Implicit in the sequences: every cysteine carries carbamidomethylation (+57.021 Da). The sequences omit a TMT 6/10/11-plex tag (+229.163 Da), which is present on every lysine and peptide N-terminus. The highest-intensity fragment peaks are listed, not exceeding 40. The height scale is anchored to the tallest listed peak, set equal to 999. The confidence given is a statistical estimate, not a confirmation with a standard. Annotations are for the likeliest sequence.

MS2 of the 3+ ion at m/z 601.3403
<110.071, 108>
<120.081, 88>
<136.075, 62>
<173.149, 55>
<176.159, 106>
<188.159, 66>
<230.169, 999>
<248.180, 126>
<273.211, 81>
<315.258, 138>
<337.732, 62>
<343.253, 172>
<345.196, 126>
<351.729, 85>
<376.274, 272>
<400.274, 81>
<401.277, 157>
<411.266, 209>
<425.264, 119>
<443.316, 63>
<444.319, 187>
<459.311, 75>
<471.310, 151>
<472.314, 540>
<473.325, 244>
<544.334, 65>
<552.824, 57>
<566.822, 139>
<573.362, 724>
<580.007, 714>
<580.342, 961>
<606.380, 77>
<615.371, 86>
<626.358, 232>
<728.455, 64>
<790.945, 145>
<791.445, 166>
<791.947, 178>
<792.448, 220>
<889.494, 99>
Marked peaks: y1 at 376.274, b1 at 345.196, b2++ at 351.729, b3++ at 425.264, b6++ at 566.822, y2-CH4SO at 459.311, y3-CH4SO at 606.380, y6-CH4SO at 889.494, parent-CH4SO+++ at 580.007, imm. F at 120.081, intact tag at 230.169, parent-CH4SO+++ isotope at 580.342
Candidate peptides:
#1 DKFPGEFM[+15.9949]K, probability 90%
Chemical formula: C75[13C]12H135N14[15N]3O21S
Precursor mass error: -3.4 ppm
Intensity explained: 45%
Cleavages seen: 5 of 8
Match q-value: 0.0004
Residues the ladder does not order: P4-E6, F7-M8

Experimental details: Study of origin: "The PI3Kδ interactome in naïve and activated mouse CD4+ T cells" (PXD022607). Biological source: Mus musculus. Sample details: material: CD4+ T cell blasts; extract: streptavidin affinity purification; mixed: p110δ-AviTag vs control pull-down, unstimulated vs TCR-stimulated. Protease for the digest: trypsin. These are HCD spectra acquired on Q Exactive Plus.